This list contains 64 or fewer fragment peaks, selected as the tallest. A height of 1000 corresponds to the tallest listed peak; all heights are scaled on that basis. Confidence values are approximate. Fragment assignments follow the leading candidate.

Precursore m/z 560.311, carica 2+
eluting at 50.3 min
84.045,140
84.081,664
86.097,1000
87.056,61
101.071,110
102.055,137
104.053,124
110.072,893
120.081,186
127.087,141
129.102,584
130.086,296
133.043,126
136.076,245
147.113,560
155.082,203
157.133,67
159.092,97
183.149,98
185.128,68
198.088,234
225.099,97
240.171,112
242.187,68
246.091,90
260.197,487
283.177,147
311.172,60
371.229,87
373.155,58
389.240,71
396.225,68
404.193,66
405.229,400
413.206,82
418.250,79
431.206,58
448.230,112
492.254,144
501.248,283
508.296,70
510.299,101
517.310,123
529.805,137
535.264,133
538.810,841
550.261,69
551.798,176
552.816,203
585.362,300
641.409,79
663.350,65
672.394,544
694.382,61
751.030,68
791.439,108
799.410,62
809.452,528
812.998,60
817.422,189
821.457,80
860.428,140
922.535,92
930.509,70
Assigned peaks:
- 147.11: y1+ +K
- 260.20: y2+ +L
- 389.24: y3+ +E
- 585.36: y5+ +PV
- 672.39: y6+ +S
- 809.45: y7+ +H
- 405.23: y7++
- 922.54: y8+ +I
- 510.30: y9++ +P
- 198.09: b2+ +[+43.0058]-GP
- 311.17: b3+ +I
- 448.23: b4+ +H
- 535.26: b5+ +S
- 860.43: b8+ +PVE
- 129.10: y1-H2O+
- 130.09: y1-NH3+
- 242.19: y2-H2O+
- 371.23: y3-H2O+
- 791.44: y7-H2O+
- 396.23: y7-H2O++
- 283.18: a3+
- 551.80: prec-NH3++
- 225.10: int(HS)
- 413.21: int(SPVE)
- 84.05: Imm-E-H2O
- 84.08: Imm-K-NH3
- 86.10: Imm-L/I
- 102.06: Imm-E
- 110.07: Imm-H
Peptide: [+43.0058]-GPIHSPVELK
Confidence: 99%
Modifications: carbamylation on the N-terminus | Elemental formula: C50H82N14O15 | Theoretical neutral mass: 1118.6084 Da | Backbone bonds with an ion: 8 of 9 | From protein: Nuclear factor interleukin-3-regulated protein (NFIL3, Q16649) | Organism: Homo sapiens | Stretches of unproven order: P6-V7

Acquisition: Sample species: Homo sapiens. Recorded for this sample: strain: U2OS; treatment: hydroxyurea; time: 24 h; extract: His10-SUMO-2 conjugate purification (denaturing). Proteins were digested with trypsin. Fragmentation type: HCD.